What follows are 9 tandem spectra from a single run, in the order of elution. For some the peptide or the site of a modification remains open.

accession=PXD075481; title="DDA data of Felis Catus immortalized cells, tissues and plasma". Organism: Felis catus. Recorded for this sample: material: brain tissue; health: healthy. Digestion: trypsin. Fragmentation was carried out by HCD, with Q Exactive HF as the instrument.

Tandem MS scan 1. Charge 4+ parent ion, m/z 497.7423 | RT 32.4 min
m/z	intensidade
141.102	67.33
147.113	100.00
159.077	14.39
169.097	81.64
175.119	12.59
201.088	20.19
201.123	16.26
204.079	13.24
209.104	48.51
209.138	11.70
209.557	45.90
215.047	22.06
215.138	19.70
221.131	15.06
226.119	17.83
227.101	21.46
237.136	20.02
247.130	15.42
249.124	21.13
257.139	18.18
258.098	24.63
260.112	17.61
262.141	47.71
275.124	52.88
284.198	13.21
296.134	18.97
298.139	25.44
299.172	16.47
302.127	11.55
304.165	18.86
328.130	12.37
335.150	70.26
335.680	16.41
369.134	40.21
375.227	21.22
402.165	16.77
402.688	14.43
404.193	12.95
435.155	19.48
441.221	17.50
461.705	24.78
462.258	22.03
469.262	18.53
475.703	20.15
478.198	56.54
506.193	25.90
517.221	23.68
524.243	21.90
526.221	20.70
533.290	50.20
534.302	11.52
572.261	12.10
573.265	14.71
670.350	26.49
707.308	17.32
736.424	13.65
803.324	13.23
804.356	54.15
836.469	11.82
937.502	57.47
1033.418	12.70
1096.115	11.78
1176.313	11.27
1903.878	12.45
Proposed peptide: AC[+57.0215]HHPAEFTPAVHASLDK (confidence 99%)
Elemental formula: C87H130N26O26S | Calculated mass: 1986.9370 Da | Precursor error: +1.5 ppm | Observed mass: 1986.940 Da | Peptide ends: one end was not made by the enzyme
Assignments: 147.113 = y1 | 262.141 = y2 | 375.227 = y3 | 462.258 = y4 | 533.290 = y5 | 670.350 = y6 | 335.680 = y6²⁺ | 937.502 = y9 | 469.262 = y9²⁺ | 369.134 = b3 | 506.193 = b4 | 302.127 = b5²⁺ | 803.324 = b7 | 402.165 = b7²⁺ | 475.703 = b8²⁺ | 526.221 = b9²⁺ | 1033.418 = b9-H2O | 517.221 = b9-H2O²⁺ | 204.079 = a2 | 478.198 = a4 | 296.134 = int. HAS | 298.139 = int. PAE | 435.155 = int. C[+57.0215]HH

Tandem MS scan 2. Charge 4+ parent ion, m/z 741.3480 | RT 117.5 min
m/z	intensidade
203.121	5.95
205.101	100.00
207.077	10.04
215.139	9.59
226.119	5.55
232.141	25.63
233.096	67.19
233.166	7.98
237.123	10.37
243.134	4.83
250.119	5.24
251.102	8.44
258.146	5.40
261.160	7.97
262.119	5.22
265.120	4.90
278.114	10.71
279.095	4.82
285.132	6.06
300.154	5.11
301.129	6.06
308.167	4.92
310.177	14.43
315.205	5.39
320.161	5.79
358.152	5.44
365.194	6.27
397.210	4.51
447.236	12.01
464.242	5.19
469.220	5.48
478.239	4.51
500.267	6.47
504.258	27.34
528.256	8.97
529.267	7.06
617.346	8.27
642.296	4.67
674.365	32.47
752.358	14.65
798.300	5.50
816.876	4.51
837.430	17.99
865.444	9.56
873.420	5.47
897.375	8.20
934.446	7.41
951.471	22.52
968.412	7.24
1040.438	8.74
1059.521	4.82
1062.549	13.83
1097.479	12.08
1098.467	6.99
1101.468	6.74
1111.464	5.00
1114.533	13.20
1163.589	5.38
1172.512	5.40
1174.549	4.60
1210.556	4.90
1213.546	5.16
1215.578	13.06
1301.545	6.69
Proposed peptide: TMVGFGPEDDHFVAELTYNYGIGHYK as its M+2 isotope (confidence 90%)
Elemental formula: C136H190N32O41S | Calculated mass: 2959.3487 Da | Taxon: Felis catus | Observed mass: 2961.363 Da (M+2 peak)
Assignments: 310.177 = y2 | 447.236 = y3 | 504.258 = y4 | 617.346 = y5 | 674.365 = y6 | 837.430 = y7 | 951.471 = y8 | 1114.533 = y9 | 1215.578 = y10 | 233.096 = b2 | 1172.512 = b21²⁺ | 934.446 = y8-NH3 | 205.101 = a2 | 215.139 = int. LT | 237.123 = int. TY-CO | 243.134 = int. EL | 250.119 = int. YN-CO | 262.119 = int. GFG | 265.120 = int. TY | 278.114 = int. YN | 300.154 = int. VAE | 301.129 = int. HY | 358.152 = int. GHY | 365.194 = int. GIGH

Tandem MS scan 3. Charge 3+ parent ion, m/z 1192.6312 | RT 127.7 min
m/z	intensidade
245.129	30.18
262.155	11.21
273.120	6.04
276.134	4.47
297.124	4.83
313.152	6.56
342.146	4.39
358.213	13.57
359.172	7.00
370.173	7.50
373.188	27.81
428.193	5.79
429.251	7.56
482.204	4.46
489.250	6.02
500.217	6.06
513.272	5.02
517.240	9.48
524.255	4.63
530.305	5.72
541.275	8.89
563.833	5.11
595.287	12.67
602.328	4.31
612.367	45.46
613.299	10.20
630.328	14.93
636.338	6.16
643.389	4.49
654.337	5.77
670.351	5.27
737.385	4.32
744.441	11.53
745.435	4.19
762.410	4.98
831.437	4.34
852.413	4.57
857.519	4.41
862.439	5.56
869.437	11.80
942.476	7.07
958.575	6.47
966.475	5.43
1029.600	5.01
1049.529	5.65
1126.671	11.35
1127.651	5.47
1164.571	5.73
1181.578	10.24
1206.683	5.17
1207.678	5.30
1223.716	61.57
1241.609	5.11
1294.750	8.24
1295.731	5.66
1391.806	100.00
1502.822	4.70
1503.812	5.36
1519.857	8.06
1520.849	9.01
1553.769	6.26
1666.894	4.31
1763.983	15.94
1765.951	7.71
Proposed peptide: ASNPFLPSGAPTTGPSITNPFQPAPPATLTLNQLR as its M+2 isotope (confidence 80%); ASNPFLPSGAPTTGPSITN[+0.9840]PFQPAPPATLTLNQLR as its M+1 isotope (confidence 20%)
Taxon: Felis catus | Observed mass: 3574.872 Da (M+2 peak)
Assignments under the best match: 530.305 = y4 | 643.389 = y5 | 744.441 = y6 | 857.519 = y7 | 958.575 = y8 | 1029.600 = y9 | 1126.671 = y10 | 563.833 = y10²⁺ | 1223.716 = y11 | 612.367 = y11²⁺ | 1294.750 = y12 | 1391.806 = y13 | 1519.857 = y14 | 1763.983 = y16 | 273.120 = b3 | 370.173 = b4 | 517.240 = b5 | 630.328 = b6 | 942.476 = b10 | 1241.609 = b13 | 513.272 = y4-NH3 | 1206.683 = y11-NH3 | 1502.822 = y14-NH3 | 500.217 = b5-NH3 | 613.299 = b6-NH3 | 245.129 = a3 | 602.328 = a6 | 276.134 = int. FQ | 313.152 = int. TNP | 358.213 = int. PFL | 359.172 = int. NPF | 373.188 = int. PFQ | 541.275 = int. PFQPA | 1207.678 = y11-NH3 isotope | 1503.812 = y14-NH3 isotope | 1520.849 = y14 isotope

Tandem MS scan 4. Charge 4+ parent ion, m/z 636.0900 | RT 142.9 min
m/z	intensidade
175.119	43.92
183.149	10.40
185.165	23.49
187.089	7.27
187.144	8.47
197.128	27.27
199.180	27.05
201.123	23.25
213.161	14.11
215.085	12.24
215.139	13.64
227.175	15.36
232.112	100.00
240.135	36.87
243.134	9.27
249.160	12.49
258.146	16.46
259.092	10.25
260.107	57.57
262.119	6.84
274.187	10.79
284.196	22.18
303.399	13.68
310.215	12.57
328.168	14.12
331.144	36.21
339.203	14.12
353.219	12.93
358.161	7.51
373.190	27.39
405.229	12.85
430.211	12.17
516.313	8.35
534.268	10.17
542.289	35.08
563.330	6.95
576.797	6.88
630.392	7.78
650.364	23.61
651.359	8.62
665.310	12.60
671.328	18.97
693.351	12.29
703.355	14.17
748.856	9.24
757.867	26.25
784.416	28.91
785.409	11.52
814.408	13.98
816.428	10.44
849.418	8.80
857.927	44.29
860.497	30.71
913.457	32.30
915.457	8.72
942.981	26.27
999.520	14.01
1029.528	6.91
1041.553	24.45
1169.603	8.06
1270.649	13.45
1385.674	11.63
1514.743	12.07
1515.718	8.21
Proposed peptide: GIC[+57.0215]VLLGISLEDTQKELEHMVR as its M+1 isotope (confidence 99%)
Elemental formula: C109H186N30O35S2 | Calculated mass: 2539.3138 Da | Taxon: Felis catus | Observed mass: 2540.331 Da (M+1 peak)
Assignments: 175.119 = y1 | 274.187 = y2 | 405.229 = y3 | 542.289 = y4 | 671.328 = y5 | 784.416 = y6 | 913.457 = y7 | 1041.553 = y8 | 1169.603 = y9 | 1385.674 = y11 | 693.351 = y11²⁺ | 1514.743 = y12 | 757.867 = y12²⁺ | 814.408 = y13²⁺ | 857.927 = y14²⁺ | 942.981 = y16²⁺ | 999.520 = y17²⁺ | 331.144 = b3 | 430.211 = b4 | 576.797 = y9-NH3²⁺ | 748.856 = y12-H2O²⁺ | 849.418 = y14-NH3²⁺ | 240.135 = int. GIS-H2O | 258.146 = int. GIS | 284.196 = int. LLG | 358.161 = int. LED | 373.190 = int. IC[+57.0215]V

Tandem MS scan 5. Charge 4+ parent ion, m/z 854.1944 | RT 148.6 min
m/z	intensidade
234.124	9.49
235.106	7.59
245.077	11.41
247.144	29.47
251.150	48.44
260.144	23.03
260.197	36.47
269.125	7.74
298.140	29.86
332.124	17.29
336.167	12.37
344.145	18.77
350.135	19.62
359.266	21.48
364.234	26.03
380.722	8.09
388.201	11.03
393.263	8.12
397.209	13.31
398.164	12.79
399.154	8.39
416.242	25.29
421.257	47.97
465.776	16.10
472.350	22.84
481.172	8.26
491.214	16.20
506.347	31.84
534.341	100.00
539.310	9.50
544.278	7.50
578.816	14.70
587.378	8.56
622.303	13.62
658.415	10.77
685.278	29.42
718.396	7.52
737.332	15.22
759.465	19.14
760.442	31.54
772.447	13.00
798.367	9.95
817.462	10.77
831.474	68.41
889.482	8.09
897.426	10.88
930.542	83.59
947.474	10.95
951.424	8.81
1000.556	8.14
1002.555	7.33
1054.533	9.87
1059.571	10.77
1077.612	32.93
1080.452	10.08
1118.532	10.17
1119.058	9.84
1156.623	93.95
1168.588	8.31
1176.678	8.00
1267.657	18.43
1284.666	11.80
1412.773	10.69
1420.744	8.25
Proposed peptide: LHLGIPEAVFVEDVDSFMKQPGNETADIVLK as its M+2 isotope (confidence 95%)
Elemental formula: C154H243N37O48S | Calculated mass: 3410.7432 Da | Taxon: Felis catus | Observed mass: 3412.748 Da (M+2 peak)
Assignments: 260.197 = y2 | 359.266 = y3 | 472.350 = y4 | 587.378 = y5 | 658.415 = y6 | 759.465 = y7 | 1002.555 = y9 | 1059.571 = y10 | 1156.623 = y11 | 578.816 = y11²⁺ | 1412.773 = y13 | 1054.533 = y29³⁺ | 251.150 = b2 | 364.234 = b3 | 421.257 = b4 | 534.341 = b5 | 760.442 = b7 | 380.722 = b7²⁺ | 831.474 = b8 | 416.242 = b8²⁺ | 930.542 = b9 | 465.776 = b9²⁺ | 1077.612 = b10 | 539.310 = b10²⁺ | 1176.678 = b11 | 1420.744 = b13 | 1267.657 = y12-NH3 | 1168.588 = b21-NH3²⁺ | 393.263 = a4 | 506.347 = a5 | 235.106 = int. SF | 245.077 = int. ED | 247.144 = int. VF | 260.144 = int. MK | 269.125 = int. PGN | 298.140 = int. PEA | 332.124 = int. DSF-H2O | 344.145 = int. VED | 350.135 = int. DSF | 388.201 = int. MKQ | 397.209 = int. GIPE | 491.214 = int. FVED | 544.278 = int. PEAVF

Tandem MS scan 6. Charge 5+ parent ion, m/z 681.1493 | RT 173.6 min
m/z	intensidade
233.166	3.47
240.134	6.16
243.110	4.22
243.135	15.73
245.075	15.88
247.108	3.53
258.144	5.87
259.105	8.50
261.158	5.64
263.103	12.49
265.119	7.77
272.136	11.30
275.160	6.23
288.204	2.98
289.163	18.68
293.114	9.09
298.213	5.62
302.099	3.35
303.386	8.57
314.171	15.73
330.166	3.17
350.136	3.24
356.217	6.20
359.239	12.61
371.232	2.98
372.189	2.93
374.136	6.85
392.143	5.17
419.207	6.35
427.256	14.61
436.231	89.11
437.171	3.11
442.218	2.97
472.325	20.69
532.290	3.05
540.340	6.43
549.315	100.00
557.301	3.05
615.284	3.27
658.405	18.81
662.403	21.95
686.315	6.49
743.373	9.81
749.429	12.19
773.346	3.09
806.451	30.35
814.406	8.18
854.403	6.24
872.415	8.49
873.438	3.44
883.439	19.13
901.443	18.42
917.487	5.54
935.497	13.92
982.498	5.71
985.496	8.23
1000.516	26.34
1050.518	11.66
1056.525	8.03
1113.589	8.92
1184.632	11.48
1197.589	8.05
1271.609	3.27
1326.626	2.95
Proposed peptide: KPPTFGDASVIALELLNSGYEFDEGSIIFNR as its M+2 isotope (confidence 70%); KPPTFGDASVIALELLN[+0.9840]SGYEFDEGSIIFNR as its M+1 isotope (confidence 30%)
Taxon: Felis catus | Observed mass: 3400.710 Da (M+2 peak)
Assignments under the best match: 289.163 = y2 | 436.231 = y3 | 549.315 = y4 | 275.160 = y4²⁺ | 662.403 = y5 | 749.429 = y6 | 806.451 = y7 | 935.497 = y8 | 1050.518 = y9 | 1197.589 = y10 | 1326.626 = y11 | 743.373 = b7 | 372.189 = b7²⁺ | 814.406 = b8 | 901.443 = b9 | 1000.516 = b10 | 1113.589 = b11 | 557.301 = b11²⁺ | 1184.632 = b12 | 272.136 = y2-NH3 | 419.207 = y3-NH3 | 532.290 = y4-NH3 | 917.487 = y8-H2O | 883.439 = b9-H2O | 442.218 = b9-H2O²⁺ | 982.498 = b10-H2O | 233.166 = int. IF-CO | 240.134 = int. ASV-H2O | 243.135 = int. LE | 245.075 = int. DE | 258.144 = int. ASV | 259.105 = int. NSG | 261.158 = int. IF | 263.103 = int. FD | 265.119 = int. YE-CO | 293.114 = int. YE | 298.213 = int. IAL | 302.099 = int. DEG | 314.171 = int. ALE | 350.136 = int. GYE | 356.217 = int. LEL | 371.232 = int. ASVI | 374.136 = int. EFD-H2O | 392.143 = int. EFD | 427.256 = int. IALE

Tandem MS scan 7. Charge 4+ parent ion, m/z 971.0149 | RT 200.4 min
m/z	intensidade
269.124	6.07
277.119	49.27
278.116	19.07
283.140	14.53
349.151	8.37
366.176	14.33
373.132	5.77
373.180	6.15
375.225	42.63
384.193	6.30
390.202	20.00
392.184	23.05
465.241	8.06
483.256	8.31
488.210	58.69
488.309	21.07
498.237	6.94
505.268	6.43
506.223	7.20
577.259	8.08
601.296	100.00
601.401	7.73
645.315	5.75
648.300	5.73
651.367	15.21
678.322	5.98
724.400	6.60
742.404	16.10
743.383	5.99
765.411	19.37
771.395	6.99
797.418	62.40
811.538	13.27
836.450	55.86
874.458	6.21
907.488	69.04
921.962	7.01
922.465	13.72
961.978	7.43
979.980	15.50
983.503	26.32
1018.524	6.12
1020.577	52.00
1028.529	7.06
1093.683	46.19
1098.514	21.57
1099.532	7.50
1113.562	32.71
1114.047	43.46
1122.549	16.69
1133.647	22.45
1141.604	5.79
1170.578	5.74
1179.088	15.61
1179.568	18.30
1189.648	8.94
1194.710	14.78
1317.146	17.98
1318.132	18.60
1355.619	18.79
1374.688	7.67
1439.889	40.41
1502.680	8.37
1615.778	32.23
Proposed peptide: RTDDIPVWDQEFLKVDQGTLFELILAANYLDIK as its M+2 isotope (confidence 99%)
Elemental formula: C179H276N42O54 | Calculated mass: 3878.0142 Da | Taxon: Felis catus | Observed mass: 3880.030 Da (M+2 peak)
Assignments: 375.225 = y3 | 488.309 = y4 | 651.367 = y5 | 765.411 = y6 | 836.450 = y7 | 907.488 = y8 | 1020.577 = y9 | 1133.647 = y10 | 373.180 = b3 | 488.210 = b4 | 601.296 = b5 | 797.418 = b7 | 983.503 = b8 | 1098.514 = b9 | 1355.619 = b11 | 678.322 = b11²⁺ | 1502.680 = b12 | 1615.778 = b13 | 921.962 = b15²⁺ | 1122.549 = b19²⁺ | 1179.088 = b20²⁺ | 1317.146 = b22²⁺ | 390.202 = b7-H2O²⁺ | 1113.562 = b19-H2O²⁺ | 1114.047 = b19-NH3²⁺ | 1170.578 = b20-NH3²⁺ | 277.119 = int. EF | 349.151 = int. ANY | 392.184 = int. YLD | 498.237 = int. PVWD | 505.268 = int. YLDI | 506.223 = int. NYLD | 922.465 = b15²⁺ isotope

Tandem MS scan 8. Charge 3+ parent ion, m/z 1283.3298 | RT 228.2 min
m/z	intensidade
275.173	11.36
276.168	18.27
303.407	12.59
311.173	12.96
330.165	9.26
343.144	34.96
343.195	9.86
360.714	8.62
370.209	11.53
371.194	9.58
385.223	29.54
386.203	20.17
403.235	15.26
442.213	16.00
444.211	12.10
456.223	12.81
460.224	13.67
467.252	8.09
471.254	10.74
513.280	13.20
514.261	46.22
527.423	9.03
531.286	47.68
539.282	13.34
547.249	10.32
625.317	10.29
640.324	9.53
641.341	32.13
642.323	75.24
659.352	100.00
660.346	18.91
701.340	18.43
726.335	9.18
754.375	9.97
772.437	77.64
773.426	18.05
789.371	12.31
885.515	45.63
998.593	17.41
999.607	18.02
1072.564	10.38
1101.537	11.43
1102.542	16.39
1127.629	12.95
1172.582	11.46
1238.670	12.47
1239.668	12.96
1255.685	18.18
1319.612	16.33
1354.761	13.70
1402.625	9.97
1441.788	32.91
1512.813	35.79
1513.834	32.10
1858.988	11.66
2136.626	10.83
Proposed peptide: MGASLSELSGSVAQ[+0.9840]TVTQLQMTLASVQELLIQQQQK as its M+1 isotope (confidence 55%); MGASLSELSGSVAQTVTQLQMTLASVQELLIQQQQK as its M+2 isotope (confidence 20%); MGASLSELSGSVAQTVTQLQ[+0.9840]MTLASVQELLIQQQQK as its M+1 isotope (confidence 5%); MGASLSELSGSVAQTVTQ[+0.9840]LQMTLASVQELLIQQQQK as its M+1 isotope (confidence 5%)
Taxon: Felis catus | Observed mass: 3846.968 Da (M+1 peak)
Assignments under the best match: 275.173 = y2 | 403.235 = y3 | 531.286 = y4 | 659.352 = y5 | 772.437 = y6 | 885.515 = y7 | 998.593 = y8 | 1127.629 = y9 | 1255.685 = y10 | 1354.761 = y11 | 1441.788 = y12 | 1512.813 = y13 | 460.224 = b5 | 547.249 = b6 | 789.371 = b8 | 1319.612 = b14 | 386.203 = y3-NH3 | 514.261 = y4-NH3 | 642.323 = y5-NH3 | 1238.670 = y10-NH3 | 442.213 = b5-H2O | 1101.537 = b12-H2O | 1172.582 = b13-H2O | 1402.625 = b15-H2O | 330.165 = int. LSE | 343.195 = int. TQL | 370.209 = int. QLQ | 471.254 = int. TQLQ | 1102.542 = b12-H2O isotope | 1239.668 = y10-NH3 isotope

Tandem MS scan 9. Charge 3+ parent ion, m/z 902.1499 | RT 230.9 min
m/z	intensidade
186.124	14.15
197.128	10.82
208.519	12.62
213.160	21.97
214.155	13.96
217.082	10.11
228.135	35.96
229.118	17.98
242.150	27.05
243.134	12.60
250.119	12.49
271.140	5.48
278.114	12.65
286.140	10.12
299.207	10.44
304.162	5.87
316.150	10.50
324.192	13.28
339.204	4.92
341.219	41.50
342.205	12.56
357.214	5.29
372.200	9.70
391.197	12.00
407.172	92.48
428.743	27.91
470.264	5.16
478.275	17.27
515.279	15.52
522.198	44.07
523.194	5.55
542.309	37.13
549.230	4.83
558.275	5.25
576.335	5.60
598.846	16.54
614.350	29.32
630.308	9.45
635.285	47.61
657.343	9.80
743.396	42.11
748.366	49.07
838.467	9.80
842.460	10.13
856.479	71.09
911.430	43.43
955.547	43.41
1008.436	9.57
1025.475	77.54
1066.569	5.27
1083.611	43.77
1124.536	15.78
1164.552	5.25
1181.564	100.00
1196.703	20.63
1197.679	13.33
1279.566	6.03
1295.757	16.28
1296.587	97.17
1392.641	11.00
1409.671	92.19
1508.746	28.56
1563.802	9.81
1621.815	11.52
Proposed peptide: LGKSEVELVQLVIDGVNYLIDCER (confidence 99%)
Elemental formula: C119H198N30O39S | Calculated mass: 2703.4153 Da | Precursor error: +4.6 ppm | Taxon: Felis catus | Observed mass: 2703.428 Da
Assignments: 304.162 = y2 | 407.172 = y3 | 522.198 = y4 | 635.285 = y5 | 748.366 = y6 | 911.430 = y7 | 1025.475 = y8 | 1124.536 = y9 | 1181.564 = y10 | 1296.587 = y11 | 1409.671 = y12 | 1508.746 = y13 | 1621.815 = y14 | 299.207 = b3 | 515.279 = b5 | 614.350 = b6 | 743.396 = b7 | 372.200 = b7²⁺ | 856.479 = b8 | 428.743 = b8²⁺ | 955.547 = b9 | 478.275 = b9²⁺ | 1083.611 = b10 | 542.309 = b10²⁺ | 1196.703 = b11 | 598.846 = b11²⁺ | 1295.757 = b12 | 1008.436 = y8-NH3 | 1164.552 = y10-NH3 | 1279.566 = y11-NH3 | 1392.641 = y12-NH3 | 838.467 = b8-H2O | 1066.569 = b10-NH3 | 186.124 = int. GK | 213.160 = int. LV | 214.155 = int. QL-CO | 217.082 = int. SE | 228.135 = int. VQ | 229.118 = int. EV | 242.150 = int. QL | 243.134 = int. EL | 250.119 = int. NY-CO | 271.140 = int. GVN | 278.114 = int. NY | 286.140 = int. IDG | 316.150 = int. SEV | 324.192 = int. VEL-H2O | 341.219 = int. LVQ | 342.205 = int. VEL | 391.197 = int. NYL | 470.264 = int. ELVQ